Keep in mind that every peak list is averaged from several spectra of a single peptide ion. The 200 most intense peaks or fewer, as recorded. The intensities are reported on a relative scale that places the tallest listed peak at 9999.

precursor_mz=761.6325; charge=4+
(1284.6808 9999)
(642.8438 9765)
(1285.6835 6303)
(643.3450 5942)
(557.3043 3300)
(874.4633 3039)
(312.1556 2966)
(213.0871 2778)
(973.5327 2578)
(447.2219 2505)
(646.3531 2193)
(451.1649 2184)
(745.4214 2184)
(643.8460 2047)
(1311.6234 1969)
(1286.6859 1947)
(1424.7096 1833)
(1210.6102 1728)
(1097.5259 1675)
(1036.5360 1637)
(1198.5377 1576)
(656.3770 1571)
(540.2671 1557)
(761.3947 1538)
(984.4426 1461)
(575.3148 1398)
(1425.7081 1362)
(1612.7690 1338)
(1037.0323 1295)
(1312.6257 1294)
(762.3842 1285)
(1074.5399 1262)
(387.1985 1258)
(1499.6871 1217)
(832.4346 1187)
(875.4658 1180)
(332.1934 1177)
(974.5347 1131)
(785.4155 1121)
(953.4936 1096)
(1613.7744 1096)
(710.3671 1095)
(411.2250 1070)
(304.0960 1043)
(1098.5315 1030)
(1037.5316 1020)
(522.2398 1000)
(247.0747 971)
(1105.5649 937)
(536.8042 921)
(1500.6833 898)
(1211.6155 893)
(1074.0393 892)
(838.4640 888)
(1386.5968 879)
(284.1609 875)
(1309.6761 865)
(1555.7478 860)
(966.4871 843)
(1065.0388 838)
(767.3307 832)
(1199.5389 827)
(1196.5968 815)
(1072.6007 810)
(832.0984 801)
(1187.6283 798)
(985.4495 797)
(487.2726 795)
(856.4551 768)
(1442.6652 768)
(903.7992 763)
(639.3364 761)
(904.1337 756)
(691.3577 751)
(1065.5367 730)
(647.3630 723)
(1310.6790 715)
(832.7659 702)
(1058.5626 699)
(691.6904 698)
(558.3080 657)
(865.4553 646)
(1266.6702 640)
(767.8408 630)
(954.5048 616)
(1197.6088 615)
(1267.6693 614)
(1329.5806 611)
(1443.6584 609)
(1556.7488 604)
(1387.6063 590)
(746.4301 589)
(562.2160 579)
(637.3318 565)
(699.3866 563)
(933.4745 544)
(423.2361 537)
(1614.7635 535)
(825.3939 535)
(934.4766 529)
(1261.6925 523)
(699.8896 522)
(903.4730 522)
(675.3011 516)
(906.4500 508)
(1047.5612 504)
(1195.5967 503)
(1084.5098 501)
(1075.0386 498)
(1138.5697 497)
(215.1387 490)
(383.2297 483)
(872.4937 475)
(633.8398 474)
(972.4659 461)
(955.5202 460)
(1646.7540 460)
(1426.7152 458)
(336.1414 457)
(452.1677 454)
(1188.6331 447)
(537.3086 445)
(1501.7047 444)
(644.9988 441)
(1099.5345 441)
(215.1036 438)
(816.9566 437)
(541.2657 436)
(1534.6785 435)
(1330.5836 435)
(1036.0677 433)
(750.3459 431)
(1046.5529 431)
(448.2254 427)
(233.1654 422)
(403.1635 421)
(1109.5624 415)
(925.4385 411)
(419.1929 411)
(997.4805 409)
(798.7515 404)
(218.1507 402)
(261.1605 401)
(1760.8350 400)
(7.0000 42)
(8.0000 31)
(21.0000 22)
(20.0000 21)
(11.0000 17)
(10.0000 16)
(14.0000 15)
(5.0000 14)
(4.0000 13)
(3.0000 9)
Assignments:
218.15 y2 +AK
332.19 y3 +N
447.22 y4 +N[Deamidated]
575.31 y5 +K
646.35 y6 +A
745.42 y7 +V
874.46 y8 +E
973.53 y9 +V
487.27 y9 2+
1072.60 y10 +V
536.80 y10 2+
1187.63 y11 +D
1284.68 y12 +P
642.84 y12 2+
699.39 y13 2+ +I
1036.54 y19 2+
691.36 y19 3+
832.10 y23 3+
903.47 y25 3+ +DV
336.14 b3 +FGM
451.16 b4 +D
972.47 b9
1646.75 b15
856.46 y8-H2O
955.52 y9-H2O
1266.67 y12-H2O
633.84 y12-H2O 2+
213.09 int(PD)
215.10 int(DV)
215.14 int(TL)
247.07 int(MD)
304.10 int(GMD)
312.16 int(PDV)
403.16 int(GMDV)
411.23 int(PDVV)
423.24 int(TLAH)
540.27 int(PDVVE)
562.22 int(PEGYD)
639.34 int(PDVVEV)
675.30 int(PEGYDL)
448.23 y4 13C
452.17 b4 13C
537.31 y10 2+ 13C
541.27 int(PDVVE) 13C
643.35 y12 2+ 13C
643.85 y12 2+ 13C2
647.36 y6 13C
691.69 y19 3+ 13C
699.89 y13 2+ 13C
746.43 y7 13C
832.43 y23 3+ 13C
832.77 y23 3+ 13C2
875.47 y8 13C
903.80 y25 3+ 13C
904.13 y25 3+ 13C2
974.53 y9 13C
1037.03 y19 2+ 13C
1037.53 y19 2+ 13C2
1188.63 y11 13C
1267.67 y12-H2O 13C
1285.68 y12 13C
1286.69 y12 13C2
Match: FGMDVTLAHPEGYDLIPDVVEVAKN[Deamidated]NAK (0.85); else FGMDVTLAHPEGYDLIPDVVEVAKNN[Deamidated]AK (0.15)
PTMs: deamidation on N25
Molecular formula: C136H211N33O44S
Calculated mass: 3042.5008 Da
Matched intensity: 57%
From protein: Putative carbamoyltransferase YgeW (ygeW, Q46803)
Protein positions: 218-245
Organism: Escherichia coli
Order taken from the database: F1-M3, T6-H9, P10-L15, A27-K28

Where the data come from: The specimen is from Escherichia coli. Acquired with HCD fragmentation.